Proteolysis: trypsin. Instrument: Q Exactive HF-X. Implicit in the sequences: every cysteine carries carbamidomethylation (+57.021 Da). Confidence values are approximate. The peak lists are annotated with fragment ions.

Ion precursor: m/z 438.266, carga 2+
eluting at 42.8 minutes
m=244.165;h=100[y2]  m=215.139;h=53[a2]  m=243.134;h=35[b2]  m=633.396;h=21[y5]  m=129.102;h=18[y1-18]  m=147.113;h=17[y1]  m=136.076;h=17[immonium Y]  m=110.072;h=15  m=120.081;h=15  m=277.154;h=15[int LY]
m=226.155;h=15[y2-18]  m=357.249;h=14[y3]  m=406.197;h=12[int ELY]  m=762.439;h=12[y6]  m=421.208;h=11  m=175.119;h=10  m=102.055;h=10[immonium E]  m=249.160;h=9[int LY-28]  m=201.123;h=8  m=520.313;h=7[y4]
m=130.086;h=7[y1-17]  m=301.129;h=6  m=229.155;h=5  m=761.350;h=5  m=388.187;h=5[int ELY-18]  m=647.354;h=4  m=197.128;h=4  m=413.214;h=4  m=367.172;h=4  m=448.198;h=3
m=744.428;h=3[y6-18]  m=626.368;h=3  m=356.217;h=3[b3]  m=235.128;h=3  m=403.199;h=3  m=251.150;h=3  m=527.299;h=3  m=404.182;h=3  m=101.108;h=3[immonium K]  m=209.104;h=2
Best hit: LELYLPK (confidence 0.99)
Mods: none; Elemental formula: C43H70N8O11; Share of listed intensity explained: 77%; Bond coverage: 6 of 6; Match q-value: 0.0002; Protein match: Plasma serine protease inhibitor (SERPINA5, P05154); Position in protein: 299-305; Protein's organism: Homo sapiens; Order not fixed by the main ion series: none